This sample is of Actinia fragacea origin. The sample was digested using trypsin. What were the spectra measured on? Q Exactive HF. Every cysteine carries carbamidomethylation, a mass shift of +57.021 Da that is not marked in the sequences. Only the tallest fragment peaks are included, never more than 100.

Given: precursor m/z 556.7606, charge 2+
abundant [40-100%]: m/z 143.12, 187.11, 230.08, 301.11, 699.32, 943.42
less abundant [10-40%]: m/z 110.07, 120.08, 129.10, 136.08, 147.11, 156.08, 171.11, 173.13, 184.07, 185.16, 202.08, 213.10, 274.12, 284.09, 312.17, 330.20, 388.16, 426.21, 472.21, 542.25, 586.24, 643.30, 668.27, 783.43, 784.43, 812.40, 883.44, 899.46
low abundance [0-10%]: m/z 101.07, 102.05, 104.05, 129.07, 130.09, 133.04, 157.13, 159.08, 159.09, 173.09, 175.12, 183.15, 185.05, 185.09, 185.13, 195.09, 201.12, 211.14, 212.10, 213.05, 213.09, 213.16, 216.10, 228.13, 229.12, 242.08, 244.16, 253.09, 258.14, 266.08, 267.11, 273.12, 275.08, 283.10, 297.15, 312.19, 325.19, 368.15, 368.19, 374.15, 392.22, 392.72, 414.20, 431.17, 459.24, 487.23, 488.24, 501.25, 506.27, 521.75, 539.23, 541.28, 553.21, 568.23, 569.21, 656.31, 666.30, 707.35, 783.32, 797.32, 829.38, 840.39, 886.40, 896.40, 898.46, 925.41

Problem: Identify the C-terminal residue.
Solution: Histidine, H.

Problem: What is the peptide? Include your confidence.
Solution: NDAIICNVGH (confident, 99%)

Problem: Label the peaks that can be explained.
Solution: 301.11 b3, 230.08 b2, 699.32 y6, 213.10 y2, 586.24 y5, 156.08 y1, 110.07 imm H, 202.08 a2, 812.40 y7, 284.09 b3-NH3, 312.17 y3, 388.16 internal ICN, 426.21 y4, 883.44 y8, 414.20 b4, 273.12 a3, 374.15 internal CNV, 569.21 y5-NH3, 213.05 b2-NH3, 283.10 b3-H2O, 133.04 imm C(cam), 487.23 internal ICNV, 431.17 internal CNVG, 195.09 y2-H2O, 501.25 internal IICN